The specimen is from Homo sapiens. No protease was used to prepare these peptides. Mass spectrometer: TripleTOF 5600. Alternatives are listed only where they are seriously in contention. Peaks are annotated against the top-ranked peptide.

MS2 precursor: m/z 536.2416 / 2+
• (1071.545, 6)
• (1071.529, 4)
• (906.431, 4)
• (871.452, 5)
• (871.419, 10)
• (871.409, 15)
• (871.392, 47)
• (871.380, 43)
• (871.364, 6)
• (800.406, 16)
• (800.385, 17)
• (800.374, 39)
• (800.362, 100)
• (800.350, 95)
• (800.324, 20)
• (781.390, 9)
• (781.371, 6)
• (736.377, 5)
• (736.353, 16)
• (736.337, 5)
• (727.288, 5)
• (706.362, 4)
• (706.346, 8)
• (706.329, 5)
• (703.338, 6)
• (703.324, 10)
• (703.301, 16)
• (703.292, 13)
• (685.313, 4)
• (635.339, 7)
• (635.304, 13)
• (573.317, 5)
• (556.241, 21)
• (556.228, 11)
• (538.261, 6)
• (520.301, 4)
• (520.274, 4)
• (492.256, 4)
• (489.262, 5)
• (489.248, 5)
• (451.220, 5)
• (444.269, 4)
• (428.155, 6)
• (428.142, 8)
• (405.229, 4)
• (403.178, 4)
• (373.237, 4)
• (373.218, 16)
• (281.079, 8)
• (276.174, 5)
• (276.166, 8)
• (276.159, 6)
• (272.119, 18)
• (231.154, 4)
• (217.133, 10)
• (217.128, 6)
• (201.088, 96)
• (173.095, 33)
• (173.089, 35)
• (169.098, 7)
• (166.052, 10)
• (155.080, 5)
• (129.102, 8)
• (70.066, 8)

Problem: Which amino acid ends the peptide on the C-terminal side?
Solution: Methionine (M).

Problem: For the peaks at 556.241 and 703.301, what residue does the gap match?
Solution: The gap equals 147.060 and corresponds to phenylalanine (F), which has a residue mass of 147.068.

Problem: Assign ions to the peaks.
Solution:
  166.052 y1+ +M(ox)
  281.079 y2+ +D
  428.155 y3+ +F
  556.241 y4+ +K
  703.301 y5+ +F
  800.362 y6+ +P
  871.409 y7+ +A
  201.088 b2+ +AE
  272.119 b3+ +A
  906.431 b8+
  685.313 y5-H2O+
  736.353 y6-CH4SO+
  173.095 a2+
  373.218 int. PFK
  538.261 int. FKFD
  70.066 immonium P

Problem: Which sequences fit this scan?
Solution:
1. AEAPFKFDM(ox) | 99%

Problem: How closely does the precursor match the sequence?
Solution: The theoretical m/z is 536.2444, which gives an error of -5.3 ppm.

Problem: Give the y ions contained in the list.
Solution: y1, y2, y3, y4, y5, y6 and y7.

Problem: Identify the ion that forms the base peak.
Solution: At m/z 800.362 the ion is y6+, which denotes the last 6 residues (PFKFDM), charge 1+.

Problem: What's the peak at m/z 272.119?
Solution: The annotation at m/z 272.119 is b3+, which stands for the first 3 residues (AEA), charge 1+.